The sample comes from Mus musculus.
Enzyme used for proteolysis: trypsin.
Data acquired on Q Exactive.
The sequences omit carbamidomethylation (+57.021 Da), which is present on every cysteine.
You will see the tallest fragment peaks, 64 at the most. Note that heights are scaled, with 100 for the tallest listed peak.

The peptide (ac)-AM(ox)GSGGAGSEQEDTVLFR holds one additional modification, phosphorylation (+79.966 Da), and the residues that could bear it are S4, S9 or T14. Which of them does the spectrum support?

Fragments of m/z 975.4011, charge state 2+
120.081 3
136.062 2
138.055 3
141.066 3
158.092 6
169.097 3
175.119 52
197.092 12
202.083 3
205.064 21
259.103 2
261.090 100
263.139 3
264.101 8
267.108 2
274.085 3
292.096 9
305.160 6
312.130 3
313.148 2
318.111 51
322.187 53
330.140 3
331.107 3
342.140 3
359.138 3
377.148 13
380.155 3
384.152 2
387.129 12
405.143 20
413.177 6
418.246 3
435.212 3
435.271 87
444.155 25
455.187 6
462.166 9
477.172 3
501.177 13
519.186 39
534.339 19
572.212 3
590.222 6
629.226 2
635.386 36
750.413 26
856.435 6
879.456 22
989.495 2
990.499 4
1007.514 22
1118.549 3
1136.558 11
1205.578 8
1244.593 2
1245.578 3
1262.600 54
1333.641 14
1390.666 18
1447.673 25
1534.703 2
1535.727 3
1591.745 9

The answer is S9, corresponding to (ac)-AM(ox)GSGGAGS(ph)EQEDTVLFR. Looking at b(4) at 405.143, b(5) at 462.166 and b(6) at 519.186, the match is with S9, not with S4. Judged by y(5) at 635.386, y(6) at 750.413 and y(8) at 1007.514, the fit is to S9 and not to T14.

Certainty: very high
Peak identities: {"120.081": "Imm-F", "158.092": "y(1)-NH3", "175.119": "y(1)", "197.092": "b(2)-CH4SO", "202.083": "int GSG", "205.064": "int M(ox)G", "259.103": "int GSGG", "261.090": "b(2)", "274.085": "int M(ox)GS-H2O", "292.096": "int M(ox)GS", "305.160": "y(2)-NH3", "318.111": "b(3)", "322.187": "y(2)", "377.148": "a(4)", "387.129": "b(4)-H2O", "405.143": "b(4)", "418.246": "y(3)-NH3", "435.271": "y(3)", "444.155": "b(5)-H2O", "455.187": "b(6)-CH4SO", "462.166": "b(5)", "501.177": "b(6)-H2O", "519.186": "b(6)", "534.339": "y(4)", "572.212": "b(7)-H2O", "590.222": "b(7)", "635.386": "y(5)", "750.413": "y(6)", "879.456": "y(7)", "989.495": "y(8)-H2O", "1007.514": "y(8)", "1118.549": "y(9)-H2O", "1136.558": "y(9)", "1205.578": "y(10)-H3PO4", "1262.600": "y(11)-H3PO4", "1333.641": "y(12)-H3PO4", "1390.666": "y(13)-H3PO4", "1447.673": "y(14)-H3PO4", "1534.703": "y(15)-H3PO4", "1591.745": "y(16)-H3PO4"}